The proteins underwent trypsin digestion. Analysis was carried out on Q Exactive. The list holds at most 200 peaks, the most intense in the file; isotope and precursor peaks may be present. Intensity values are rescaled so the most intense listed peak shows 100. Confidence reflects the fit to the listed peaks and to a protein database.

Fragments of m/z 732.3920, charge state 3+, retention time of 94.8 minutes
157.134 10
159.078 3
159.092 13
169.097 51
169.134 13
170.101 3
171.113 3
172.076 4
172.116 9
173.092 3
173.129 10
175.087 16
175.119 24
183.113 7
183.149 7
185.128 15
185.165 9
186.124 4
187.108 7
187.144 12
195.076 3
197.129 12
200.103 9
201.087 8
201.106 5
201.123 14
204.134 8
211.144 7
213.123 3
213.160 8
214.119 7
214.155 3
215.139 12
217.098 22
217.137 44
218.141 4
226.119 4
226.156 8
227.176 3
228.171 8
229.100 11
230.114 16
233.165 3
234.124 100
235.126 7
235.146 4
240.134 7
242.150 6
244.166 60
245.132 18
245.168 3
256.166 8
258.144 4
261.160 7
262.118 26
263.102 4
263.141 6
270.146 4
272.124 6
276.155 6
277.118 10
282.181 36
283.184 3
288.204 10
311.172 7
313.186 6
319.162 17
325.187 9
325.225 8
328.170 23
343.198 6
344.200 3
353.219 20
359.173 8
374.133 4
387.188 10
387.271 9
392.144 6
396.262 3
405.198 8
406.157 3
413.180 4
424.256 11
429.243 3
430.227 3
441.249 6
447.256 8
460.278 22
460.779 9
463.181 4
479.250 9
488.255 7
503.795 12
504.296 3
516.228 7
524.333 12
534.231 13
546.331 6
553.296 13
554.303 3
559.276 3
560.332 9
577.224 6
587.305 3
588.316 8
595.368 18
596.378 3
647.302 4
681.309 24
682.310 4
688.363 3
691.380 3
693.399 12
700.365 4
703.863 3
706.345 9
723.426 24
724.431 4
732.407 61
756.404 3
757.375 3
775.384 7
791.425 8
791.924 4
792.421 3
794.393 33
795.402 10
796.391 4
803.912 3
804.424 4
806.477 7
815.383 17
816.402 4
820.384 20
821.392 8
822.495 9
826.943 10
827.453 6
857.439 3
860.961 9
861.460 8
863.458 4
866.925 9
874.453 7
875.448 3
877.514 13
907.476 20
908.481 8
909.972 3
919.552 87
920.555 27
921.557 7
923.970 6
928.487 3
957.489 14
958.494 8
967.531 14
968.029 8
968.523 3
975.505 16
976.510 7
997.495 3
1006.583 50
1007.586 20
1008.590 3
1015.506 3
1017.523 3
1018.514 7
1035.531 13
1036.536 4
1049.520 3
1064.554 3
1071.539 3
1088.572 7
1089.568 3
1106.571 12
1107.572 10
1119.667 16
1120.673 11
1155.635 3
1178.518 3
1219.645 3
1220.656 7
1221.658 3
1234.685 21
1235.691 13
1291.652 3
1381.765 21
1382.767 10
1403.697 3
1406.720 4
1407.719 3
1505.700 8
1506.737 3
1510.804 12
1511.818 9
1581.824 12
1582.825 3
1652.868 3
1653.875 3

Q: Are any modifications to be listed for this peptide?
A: No, nothing to report.

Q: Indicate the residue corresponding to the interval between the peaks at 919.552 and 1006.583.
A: Gap 87.031: serine (S), residue mass 87.032.

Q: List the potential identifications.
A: NFPALAAEFDLSPVQAHVLR 99%

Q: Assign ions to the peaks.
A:
* 175.119 = y1
* 234.124 = a2
* 235.126 = a2 isotope
* 256.166 = int(ALA)
* 262.118 = b2
* 272.124 = int(AAE)
* 282.181 = int(PAL)
* 283.184 = int(PAL) isotope
* 288.204 = y2
* 325.187 = int(PVQ)
* 353.219 = int(PALA)
* 359.173 = b3
* 374.133 = int(EFD-H2O)
* 387.271 = y3
* 392.144 = int(EFD)
* 413.180 = b4-NH3
* 424.256 = int(PALAA)
* 460.278 = y8^2+
* 460.779 = y8^2+ isotope
* 463.181 = int(AEFD)
* 503.795 = y9^2+
* 504.296 = y9^2+ isotope
* 524.333 = y4
* 553.296 = int(PALAAE)
* 554.303 = int(PALAAE) isotope
* 560.332 = y10^2+
* 595.368 = y5
* 691.380 = y12^2+
* 723.426 = y6
* 724.431 = y6 isotope
* 791.425 = y14^2+
* 791.924 = y14^2+ isotope
* 792.421 = y14^2+ 2nd isotope
* 796.391 = b8-H2O
* 822.495 = y7
* 826.943 = y15^2+
* 919.552 = y8
* 920.555 = y8 isotope
* 921.557 = y8 2nd isotope
* 967.531 = y18^2+
* 968.029 = y18^2+ isotope
* 968.523 = y18^2+ 2nd isotope
* 1006.583 = y9
* 1007.586 = y9 isotope
* 1008.590 = y9 2nd isotope
* 1119.667 = y10
* 1120.673 = y10 isotope
* 1234.685 = y11
* 1235.691 = y11 isotope
* 1381.765 = y12
* 1382.767 = y12 isotope
* 1510.804 = y13
* 1511.818 = y13 isotope
* 1581.824 = y14
* 1582.825 = y14 isotope
* 1652.868 = y15
* 1653.875 = y15 isotope
Probable co-eluting peptide: MLTQLTVDADEVALFVKDGK [z=3] - y2 204.134, b2 245.132, y3 319.162, y4 447.256, y6 693.399, y7 806.477, y8 877.514, y11 1220.656, y13 1406.720